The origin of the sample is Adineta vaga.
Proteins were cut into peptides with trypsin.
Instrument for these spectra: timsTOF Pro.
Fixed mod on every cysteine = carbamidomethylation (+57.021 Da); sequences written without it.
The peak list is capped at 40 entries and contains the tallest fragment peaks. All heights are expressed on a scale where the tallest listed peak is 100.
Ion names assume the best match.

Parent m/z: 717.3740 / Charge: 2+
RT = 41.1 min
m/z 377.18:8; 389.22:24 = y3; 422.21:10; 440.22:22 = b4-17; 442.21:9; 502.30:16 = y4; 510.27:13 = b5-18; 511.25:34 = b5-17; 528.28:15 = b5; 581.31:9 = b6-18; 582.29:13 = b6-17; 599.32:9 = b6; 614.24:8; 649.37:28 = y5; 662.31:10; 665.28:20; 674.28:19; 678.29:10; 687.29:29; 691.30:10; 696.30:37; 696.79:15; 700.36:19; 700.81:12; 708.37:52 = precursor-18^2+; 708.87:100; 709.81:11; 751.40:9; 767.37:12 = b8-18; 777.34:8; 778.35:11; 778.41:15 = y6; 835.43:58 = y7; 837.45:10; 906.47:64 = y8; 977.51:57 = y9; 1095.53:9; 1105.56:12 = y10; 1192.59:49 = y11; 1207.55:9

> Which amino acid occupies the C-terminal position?
K, that is, lysine.

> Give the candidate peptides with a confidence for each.
QISQAAGEFLNQK
Probability correct: 0.99
Other contenders: nothing close

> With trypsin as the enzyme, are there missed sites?
Count: 0.